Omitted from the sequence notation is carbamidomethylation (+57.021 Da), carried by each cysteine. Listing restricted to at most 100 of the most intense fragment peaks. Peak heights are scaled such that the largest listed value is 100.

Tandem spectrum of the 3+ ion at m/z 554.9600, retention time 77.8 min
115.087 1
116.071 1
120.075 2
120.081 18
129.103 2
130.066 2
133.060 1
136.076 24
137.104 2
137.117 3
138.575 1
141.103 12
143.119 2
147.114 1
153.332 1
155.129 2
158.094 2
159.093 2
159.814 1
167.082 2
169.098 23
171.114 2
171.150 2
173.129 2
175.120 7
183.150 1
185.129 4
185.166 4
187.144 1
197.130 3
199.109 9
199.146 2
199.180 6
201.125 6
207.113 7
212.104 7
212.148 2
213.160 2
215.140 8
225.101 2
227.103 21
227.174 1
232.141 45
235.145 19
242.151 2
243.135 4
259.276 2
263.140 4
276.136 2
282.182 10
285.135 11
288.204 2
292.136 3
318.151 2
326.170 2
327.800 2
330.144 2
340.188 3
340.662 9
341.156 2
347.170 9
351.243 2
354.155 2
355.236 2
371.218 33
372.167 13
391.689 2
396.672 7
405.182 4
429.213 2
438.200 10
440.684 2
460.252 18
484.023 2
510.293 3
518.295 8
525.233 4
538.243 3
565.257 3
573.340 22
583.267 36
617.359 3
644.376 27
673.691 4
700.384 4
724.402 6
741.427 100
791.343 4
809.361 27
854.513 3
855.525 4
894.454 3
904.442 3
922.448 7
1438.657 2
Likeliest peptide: FHSPNPEIPALLDGR (very high, 99%)
Modified residues: none; Molecular formula: C75H115N21O22; Mass error: +3.4 ppm; From protein: Fatty acid synthase (FASN, P49327); Protein positions: 359-373
Marked peaks: y1 (175.120); y2 (232.141); y3 (347.170); y4 (460.252); y5 (573.340); y6 (644.376); y7 (741.427); y7++ (371.218); y8 (854.513); b2 (285.135); b3 (372.167); b5 (583.267); b5++ (292.136); b6++ (340.662); b7 (809.361); b7++ (405.182); b8 (922.448); y1-NH3 (158.094); y3-NH3 (330.144); y7-NH3 (724.402); b3-H2O (354.155); b5-H2O (565.257); b7-H2O (791.343); b7-NH3++ (396.672); b8-H2O (904.442); a8 (894.454); int. PA-CO (141.103); int. PA (169.098); int. AL (185.129); int. PE-CO (199.109); int. LL-CO (199.180); int. PN (212.104); int. EI-CO (215.140); int. HS (225.101); int. PE (227.103); int. LL (227.174); int. EI (243.135); int. IPA (282.182); int. PEI (340.188); int. PNPE (438.200); int. PALLD (510.293); Imm-F (120.081)

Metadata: Sample origin: Homo sapiens. Conditions of this sample: material: cultured cells; fraction: HILIC fraction 08. Ion dissociation was performed by HCD.